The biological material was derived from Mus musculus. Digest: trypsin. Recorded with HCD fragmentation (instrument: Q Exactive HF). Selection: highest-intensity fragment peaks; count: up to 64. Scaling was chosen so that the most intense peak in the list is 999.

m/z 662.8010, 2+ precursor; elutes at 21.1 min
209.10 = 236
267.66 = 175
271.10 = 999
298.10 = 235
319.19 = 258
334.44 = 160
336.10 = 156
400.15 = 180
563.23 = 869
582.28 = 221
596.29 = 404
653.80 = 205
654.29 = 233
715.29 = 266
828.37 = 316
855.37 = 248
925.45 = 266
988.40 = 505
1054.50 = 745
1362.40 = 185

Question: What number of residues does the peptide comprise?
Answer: The peptide is 11 residues long.

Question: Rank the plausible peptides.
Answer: KAHC[Carbamidomethyl]LSEVEHD
Estimated confidence: very high, 99%

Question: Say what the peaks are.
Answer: 271.10 [y2], 400.15 [y3], 715.29 [y6], 828.37 [y7], 988.40 [y8], 563.23 [y9^2+], 925.45 [b8], 1054.50 [b9], 596.29 [b10^2+], 319.19 [b3-H2O], 653.80 [p-H2O^2+], 654.29 [p-NH3^2+], 209.10 [int(AH)], 298.10 [int(HC[Carbamidomethyl])]

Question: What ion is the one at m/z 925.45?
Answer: The signal at m/z 925.45 corresponds to b8, namely the first 8 residues (KAHCLSEV), charge 1+.